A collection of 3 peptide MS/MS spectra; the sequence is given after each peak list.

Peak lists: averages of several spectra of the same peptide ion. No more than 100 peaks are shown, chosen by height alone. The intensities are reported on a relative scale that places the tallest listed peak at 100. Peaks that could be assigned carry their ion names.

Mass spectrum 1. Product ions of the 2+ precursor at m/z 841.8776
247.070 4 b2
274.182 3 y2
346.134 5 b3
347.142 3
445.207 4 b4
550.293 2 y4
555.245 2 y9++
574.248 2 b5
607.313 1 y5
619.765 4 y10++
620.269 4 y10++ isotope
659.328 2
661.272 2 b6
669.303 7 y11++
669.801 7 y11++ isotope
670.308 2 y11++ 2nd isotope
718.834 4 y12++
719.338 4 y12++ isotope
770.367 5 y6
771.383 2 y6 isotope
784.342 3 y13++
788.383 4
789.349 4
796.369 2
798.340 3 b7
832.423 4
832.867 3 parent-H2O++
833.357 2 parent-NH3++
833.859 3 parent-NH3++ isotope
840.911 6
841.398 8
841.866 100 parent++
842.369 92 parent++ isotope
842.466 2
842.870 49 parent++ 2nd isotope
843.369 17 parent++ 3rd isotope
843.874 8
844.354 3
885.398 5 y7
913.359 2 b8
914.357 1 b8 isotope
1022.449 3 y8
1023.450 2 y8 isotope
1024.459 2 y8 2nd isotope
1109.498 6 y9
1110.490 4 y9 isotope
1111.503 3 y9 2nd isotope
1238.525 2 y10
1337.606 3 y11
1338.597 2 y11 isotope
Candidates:
1. DMVVESHDYGFEVR (prob. 99%)

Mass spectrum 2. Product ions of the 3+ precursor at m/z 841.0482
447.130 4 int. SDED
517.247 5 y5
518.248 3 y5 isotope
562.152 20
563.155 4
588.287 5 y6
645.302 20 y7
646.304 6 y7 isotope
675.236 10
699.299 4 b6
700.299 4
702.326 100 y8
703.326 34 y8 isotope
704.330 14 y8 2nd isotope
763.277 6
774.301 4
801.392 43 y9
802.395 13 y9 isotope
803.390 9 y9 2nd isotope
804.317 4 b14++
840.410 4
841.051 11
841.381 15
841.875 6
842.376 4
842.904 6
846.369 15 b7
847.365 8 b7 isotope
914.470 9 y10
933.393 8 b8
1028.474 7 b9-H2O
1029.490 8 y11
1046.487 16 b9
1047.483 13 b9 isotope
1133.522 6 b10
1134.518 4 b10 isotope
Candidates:
1. (+42.01)-AYVDHAFSISDEDDLVGGAMGGPR (prob. 99%)

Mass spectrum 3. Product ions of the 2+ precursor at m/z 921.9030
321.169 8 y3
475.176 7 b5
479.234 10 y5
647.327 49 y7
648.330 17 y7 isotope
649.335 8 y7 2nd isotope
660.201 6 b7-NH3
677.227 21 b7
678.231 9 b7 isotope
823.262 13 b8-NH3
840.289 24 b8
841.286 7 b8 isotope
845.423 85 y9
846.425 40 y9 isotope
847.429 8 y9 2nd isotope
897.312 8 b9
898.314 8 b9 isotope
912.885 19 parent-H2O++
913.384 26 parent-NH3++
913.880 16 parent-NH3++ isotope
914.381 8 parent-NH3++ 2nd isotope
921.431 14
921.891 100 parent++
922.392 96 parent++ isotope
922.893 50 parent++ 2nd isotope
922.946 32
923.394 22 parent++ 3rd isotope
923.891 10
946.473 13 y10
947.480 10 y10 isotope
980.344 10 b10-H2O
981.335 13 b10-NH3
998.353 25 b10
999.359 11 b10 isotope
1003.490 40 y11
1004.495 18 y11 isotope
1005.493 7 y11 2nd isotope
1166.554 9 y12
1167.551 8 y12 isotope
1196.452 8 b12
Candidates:
1. ASDNSSDYGTPTPASASSK (prob. 90%)

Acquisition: The biological material was derived from Zea mays. Fragmentation type: CID.